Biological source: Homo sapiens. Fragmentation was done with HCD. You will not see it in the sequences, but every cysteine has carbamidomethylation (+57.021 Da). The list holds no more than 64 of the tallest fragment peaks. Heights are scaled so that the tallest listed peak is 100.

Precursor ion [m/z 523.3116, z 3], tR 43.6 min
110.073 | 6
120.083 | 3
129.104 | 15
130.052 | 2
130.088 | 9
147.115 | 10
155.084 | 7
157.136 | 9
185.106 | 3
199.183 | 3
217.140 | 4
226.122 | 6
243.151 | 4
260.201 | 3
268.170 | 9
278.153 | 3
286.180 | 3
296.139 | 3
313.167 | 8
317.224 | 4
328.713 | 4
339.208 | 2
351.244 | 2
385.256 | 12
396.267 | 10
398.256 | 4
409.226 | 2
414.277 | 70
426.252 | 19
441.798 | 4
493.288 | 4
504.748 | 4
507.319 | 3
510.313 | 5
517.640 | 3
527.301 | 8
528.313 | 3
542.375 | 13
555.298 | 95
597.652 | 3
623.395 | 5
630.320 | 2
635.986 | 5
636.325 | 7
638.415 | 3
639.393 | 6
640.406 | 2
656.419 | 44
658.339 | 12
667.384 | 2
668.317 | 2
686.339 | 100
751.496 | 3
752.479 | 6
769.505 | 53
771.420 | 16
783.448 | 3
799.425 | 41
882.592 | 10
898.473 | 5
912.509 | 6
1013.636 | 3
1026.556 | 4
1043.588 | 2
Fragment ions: y1+ +K at 147.115, y2+ +L at 260.201, y3+ +G at 317.224, y4+ +P at 414.277, y5+ +K at 542.375, y6+ +N at 656.419, y6++ at 328.713, y7+ +L at 769.505, y7++ at 385.256, y8+ +I at 882.592, y8++ at 441.798, y9+ +M at 1013.636, y9++ at 507.319, y1-H2O+ at 129.104, y1-NH3+ at 130.088, y4-H2O+ at 396.267, y6-NH3+ at 639.393, y7-NH3+ at 752.479, internal PGL at 268.170
Candidate: [Carbamyl]-RLLEMILNKPGLK
Confidence: strong, 90%
Modified residues: carbamylation on the N-terminus | Theoretical neutral mass: 1566.9280 Da | Mass error: -9.6 ppm | Bonds covered: 9 of 12 | Organism: Homo sapiens | Residues the ladder does not order: R1-E4